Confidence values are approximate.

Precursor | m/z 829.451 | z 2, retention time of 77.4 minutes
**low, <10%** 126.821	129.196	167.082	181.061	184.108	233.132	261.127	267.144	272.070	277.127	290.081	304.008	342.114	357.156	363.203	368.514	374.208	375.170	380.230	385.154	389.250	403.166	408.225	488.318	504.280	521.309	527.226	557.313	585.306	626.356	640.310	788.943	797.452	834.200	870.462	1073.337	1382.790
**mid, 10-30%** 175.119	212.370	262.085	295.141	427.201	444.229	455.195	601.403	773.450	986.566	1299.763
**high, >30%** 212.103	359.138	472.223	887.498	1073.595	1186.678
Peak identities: {"y1": 175.12, "y3": 389.25, "y4": 488.32, "y5": 601.40, "y7": 773.45, "y8": 887.50, "y9": 986.57, "y10": 1073.60, "y11": 1186.68, "y12": 1299.76, "b2": 212.10, "b3": 359.14, "b4": 472.22, "b5": 585.31, "y8-NH3": 870.46, "b3-CH4SO": 295.14, "b3-NH3": 342.11, "b4-CH4SO": 408.23, "b4-NH3": 455.20, "b5-CH4SO": 521.31, "a2": 184.11, "a4": 444.23, "a5": 557.31, "p-CH4SO^2": 797.45, "internal-M(ox)I-CO": 233.13, "internal-M(ox)I": 261.13, "internal-NM(ox)": 262.09, "internal-M(ox)II": 374.21, "internal-NM(ox)I": 375.17}
Peptide call: PNM(ox)IISVNGDLVTIR - 0.99
Modified residues: oxidation on M3
Monoisotopic mass: 1656.8869 Da
Source protein: Fatty acid-binding protein, adipocyte (Fabp4, P04117)
Protein's organism: Mus musculus
Residues the ladder does not order: P1-N2, G9-D10, T13-I14

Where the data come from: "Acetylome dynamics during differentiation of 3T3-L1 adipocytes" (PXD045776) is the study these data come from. Species sampled: Mus musculus. The sample: strain: 3T3-L1; material: differentiating adipocyte cells; extract: acetyl-lysine peptide immunoaffinity enrichment. Digest: trypsin. The instrument was Q Exactive HF.